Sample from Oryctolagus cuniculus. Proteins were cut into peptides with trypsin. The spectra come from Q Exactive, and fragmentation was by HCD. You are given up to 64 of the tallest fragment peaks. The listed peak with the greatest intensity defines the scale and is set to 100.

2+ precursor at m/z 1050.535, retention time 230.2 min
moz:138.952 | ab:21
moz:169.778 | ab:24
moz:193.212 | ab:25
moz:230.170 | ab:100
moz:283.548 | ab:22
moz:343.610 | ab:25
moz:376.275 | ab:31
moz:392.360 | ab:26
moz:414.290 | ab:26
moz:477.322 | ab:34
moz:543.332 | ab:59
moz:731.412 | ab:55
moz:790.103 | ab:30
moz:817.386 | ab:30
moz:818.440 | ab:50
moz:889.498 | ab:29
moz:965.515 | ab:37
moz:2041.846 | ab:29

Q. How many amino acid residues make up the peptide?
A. A total of 14 residues.

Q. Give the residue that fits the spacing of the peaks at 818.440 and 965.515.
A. Subtraction gives 147.075, which matches the residue mass of phenylalanine (F) (147.068).

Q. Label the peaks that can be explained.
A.
| m/z | ion |
|---|---|
| 230.17 | intact tag |
| 376.28 | y1 |
| 414.29 | b2 |
| 477.32 | y2 |
| 543.33 | b3 |
| 731.41 | b5 |
| 818.44 | b6 |
| 889.50 | y5 |
| 965.52 | b7 |

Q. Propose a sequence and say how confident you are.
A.
1) [TMT6plex]-ALESTSFPC[Methylthio]PWETK[TMT6plex] | very strong, 99%

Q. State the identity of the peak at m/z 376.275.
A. The annotation at m/z 376.275 is y1, which stands for the last residue (K), charge 1+.

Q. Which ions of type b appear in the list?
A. b2, b3, b5, b6 and b7.

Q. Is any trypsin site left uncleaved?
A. No missed sites.

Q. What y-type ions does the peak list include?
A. y1, y2 and y5.